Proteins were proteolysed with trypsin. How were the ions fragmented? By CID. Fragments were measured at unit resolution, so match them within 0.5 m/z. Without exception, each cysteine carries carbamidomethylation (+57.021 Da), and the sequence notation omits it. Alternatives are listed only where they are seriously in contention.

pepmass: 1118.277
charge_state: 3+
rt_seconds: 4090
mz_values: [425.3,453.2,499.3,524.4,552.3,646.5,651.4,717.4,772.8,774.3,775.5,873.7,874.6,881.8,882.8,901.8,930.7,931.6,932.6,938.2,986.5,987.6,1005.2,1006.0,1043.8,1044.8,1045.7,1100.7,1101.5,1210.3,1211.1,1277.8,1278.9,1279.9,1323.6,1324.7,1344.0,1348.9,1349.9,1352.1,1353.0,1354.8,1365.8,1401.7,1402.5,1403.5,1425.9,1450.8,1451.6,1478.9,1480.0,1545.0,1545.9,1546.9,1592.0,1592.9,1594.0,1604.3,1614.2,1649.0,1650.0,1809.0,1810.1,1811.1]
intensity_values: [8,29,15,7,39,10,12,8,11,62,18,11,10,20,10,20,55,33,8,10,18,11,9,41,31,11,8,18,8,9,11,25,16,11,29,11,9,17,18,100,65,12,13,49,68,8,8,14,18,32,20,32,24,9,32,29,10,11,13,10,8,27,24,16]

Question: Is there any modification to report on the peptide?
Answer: Yes, the peptide bears cyclisation to pyroglutamate on the N-terminus.

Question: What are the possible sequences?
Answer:
1. [Gln->pyro-Glu]-QIDLVVGPEARGFIIGCPVAYALGVGFAPVRK, near certain

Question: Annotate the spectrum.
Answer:
499.3 y4
717.4 y6 +FA
873.7 y8 +VG
930.7 y9 +G
1043.8 y10 +L
1277.8 y12 +YA
1348.9 y13 +A
1545.0 y15 +PV
881.8 y17 2+ +GC
938.2 y18 2+ +I
1210.3 y23 2+
1323.6 y25 2+ +PE
1352.1 y26 2+ +G
901.8 y26 3+
1401.7 y27 2+ +V
453.2 b4
552.3 b5 +V
651.4 b6 +V
1365.8 b13
1478.9 b14 +I
1592.0 b15 +I
1649.0 b16 +G
1809.0 b17 +C
1604.3 b31 2+
524.4 a5
1450.8 y28 2+ or a14
931.6 y9 iso1
1044.8 y10 iso1
1278.9 y12 iso1
1480.0 b14 iso1
1545.9 y15 iso1
1592.9 b15 iso1
1650.0 b16 iso1
1810.1 b17 iso1